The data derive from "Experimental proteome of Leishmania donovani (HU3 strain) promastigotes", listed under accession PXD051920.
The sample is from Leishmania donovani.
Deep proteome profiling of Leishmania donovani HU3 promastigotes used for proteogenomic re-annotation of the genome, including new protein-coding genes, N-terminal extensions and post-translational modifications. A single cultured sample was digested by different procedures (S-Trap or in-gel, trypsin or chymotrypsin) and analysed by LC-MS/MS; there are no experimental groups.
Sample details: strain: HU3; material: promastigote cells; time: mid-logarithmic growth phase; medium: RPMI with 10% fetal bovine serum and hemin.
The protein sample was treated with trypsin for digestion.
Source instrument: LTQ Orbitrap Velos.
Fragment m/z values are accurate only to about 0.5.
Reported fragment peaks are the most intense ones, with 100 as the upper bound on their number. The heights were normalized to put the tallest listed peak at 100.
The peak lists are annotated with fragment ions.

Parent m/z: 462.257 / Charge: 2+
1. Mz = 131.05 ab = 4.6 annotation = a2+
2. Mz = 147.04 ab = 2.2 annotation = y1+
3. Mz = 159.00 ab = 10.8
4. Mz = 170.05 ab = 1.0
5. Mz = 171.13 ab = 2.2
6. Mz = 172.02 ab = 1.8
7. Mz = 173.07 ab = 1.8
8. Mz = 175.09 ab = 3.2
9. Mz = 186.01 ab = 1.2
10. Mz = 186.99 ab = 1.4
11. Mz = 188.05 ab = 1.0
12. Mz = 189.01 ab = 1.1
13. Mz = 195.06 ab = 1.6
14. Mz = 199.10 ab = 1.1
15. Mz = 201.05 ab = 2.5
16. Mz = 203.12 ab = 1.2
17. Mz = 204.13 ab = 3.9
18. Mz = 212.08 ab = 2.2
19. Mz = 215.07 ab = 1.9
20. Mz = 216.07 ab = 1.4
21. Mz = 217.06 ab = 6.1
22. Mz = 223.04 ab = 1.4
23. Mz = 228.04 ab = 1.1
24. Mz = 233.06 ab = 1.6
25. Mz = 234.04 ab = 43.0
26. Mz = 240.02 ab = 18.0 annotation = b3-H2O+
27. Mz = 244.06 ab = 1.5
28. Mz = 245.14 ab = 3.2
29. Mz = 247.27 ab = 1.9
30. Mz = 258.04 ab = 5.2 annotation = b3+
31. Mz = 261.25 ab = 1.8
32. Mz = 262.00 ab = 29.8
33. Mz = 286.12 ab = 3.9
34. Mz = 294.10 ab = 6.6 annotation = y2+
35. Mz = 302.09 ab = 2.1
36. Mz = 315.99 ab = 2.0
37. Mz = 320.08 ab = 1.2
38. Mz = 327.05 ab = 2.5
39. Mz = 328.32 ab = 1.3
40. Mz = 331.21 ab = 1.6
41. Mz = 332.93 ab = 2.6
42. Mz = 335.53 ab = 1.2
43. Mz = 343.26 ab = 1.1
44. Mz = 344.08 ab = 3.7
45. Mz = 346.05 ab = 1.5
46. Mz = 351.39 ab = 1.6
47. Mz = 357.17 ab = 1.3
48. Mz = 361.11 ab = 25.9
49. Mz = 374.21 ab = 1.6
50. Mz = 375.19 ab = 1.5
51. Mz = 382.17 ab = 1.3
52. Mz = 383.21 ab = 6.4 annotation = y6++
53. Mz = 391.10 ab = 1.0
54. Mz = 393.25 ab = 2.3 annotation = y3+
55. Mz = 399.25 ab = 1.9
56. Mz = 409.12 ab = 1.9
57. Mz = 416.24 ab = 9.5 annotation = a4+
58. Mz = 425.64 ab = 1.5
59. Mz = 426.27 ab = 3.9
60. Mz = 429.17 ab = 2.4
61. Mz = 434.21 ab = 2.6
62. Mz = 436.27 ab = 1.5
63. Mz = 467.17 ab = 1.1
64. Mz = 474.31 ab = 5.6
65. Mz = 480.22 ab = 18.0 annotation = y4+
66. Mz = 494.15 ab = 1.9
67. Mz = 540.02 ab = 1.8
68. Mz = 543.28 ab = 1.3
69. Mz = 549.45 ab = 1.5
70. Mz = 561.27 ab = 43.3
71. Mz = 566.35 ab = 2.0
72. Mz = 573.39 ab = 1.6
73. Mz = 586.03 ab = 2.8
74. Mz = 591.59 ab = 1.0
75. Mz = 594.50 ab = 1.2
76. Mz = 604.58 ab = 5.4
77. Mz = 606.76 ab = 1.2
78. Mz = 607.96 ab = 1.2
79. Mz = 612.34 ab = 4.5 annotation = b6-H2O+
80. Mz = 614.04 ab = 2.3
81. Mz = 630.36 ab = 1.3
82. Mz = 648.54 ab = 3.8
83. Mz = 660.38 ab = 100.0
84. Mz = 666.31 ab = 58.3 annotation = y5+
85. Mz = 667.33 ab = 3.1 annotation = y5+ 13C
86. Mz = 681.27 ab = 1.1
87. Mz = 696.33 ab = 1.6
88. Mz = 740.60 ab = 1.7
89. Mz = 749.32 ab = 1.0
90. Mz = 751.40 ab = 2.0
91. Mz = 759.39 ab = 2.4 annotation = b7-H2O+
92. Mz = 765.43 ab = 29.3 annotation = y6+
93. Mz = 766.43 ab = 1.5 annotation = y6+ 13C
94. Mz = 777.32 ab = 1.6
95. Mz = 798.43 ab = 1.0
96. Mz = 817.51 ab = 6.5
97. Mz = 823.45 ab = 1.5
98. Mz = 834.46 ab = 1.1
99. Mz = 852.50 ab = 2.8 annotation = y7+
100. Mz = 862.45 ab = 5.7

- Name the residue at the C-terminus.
  Lysine (K)

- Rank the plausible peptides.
  ASVWSVFK - 99%

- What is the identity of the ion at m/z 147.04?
  The signal at m/z 147.04 is annotated y1+: the last residue (K), charge 1+.

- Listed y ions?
  y1, y2, y3, y4, y5, y6 and y7.

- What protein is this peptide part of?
  Nucleoside transporter 2 (NT2, Q9NBV4), residues 336 to 343 (shared; other genes: 3).